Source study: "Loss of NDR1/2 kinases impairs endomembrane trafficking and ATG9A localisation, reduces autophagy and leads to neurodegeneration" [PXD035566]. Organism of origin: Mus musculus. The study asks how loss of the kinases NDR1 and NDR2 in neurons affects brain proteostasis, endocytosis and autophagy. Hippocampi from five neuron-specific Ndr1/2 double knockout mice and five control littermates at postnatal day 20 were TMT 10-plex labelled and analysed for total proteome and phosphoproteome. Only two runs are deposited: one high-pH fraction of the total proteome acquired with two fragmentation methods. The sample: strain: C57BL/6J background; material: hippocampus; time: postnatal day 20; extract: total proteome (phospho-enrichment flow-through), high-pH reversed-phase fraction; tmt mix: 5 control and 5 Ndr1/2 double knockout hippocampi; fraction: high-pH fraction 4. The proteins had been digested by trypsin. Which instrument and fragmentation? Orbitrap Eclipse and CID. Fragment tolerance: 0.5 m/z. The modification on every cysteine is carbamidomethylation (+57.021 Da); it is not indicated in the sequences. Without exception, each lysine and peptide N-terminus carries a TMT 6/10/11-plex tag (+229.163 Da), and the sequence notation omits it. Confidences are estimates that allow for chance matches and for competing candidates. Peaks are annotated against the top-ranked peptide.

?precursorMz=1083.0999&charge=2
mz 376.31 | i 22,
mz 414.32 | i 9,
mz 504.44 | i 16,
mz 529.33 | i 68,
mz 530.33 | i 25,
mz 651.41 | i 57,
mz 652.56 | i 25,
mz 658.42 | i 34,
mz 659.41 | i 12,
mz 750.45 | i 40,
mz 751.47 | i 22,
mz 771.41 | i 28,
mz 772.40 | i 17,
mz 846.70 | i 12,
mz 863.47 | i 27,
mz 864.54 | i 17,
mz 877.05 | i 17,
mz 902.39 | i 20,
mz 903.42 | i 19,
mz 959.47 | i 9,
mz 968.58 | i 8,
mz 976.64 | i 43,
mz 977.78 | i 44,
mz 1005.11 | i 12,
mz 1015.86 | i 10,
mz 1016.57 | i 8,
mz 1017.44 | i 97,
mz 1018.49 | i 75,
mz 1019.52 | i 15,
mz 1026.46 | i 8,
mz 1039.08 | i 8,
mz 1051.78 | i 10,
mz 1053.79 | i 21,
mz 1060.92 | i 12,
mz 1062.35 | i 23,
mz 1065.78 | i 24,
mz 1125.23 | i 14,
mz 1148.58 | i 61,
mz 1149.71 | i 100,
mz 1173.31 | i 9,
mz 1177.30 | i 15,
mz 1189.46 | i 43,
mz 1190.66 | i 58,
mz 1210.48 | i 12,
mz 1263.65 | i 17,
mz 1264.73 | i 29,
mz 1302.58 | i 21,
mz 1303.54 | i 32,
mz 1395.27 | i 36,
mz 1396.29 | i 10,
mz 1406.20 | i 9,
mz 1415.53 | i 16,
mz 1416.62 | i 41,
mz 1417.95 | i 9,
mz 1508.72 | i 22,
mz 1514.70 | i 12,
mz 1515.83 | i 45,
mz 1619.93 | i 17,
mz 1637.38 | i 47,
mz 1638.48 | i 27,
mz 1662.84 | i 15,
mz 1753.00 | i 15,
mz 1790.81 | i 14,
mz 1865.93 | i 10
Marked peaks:
1017.44: b7+
1018.49: b7+ M+1
529.33: b3+
1148.58: y8+
651.41: y3+
976.64: y6+
1189.46: b9+
750.45: y4+
658.42: b4+
771.41: b5+
863.47: y5+
652.56: y3+ M+1
530.33: b3+ M+1
376.31: y1+
751.47: y4+ M+1
1302.58: b10+
902.39: b6+
864.54: y5+ M+1
772.40: b5+ M+1
1263.65: y9+
504.44: y2+
659.41: b4+ M+1
1514.70: b12+
414.32: b2+
Best candidate: ALDELMDGDIIVFQK
Chance of being right: 0.99
Formula: C92[13C]8H163N19[15N]2O29S
Calculated monoisotopic mass: 2164.1855 Da
Mass error: -0.1 ppm
Explained intensity: 48%
Backbone bonds with an ion: 12 of 14
Order not shown by the fragments: A1-L2, G8-D9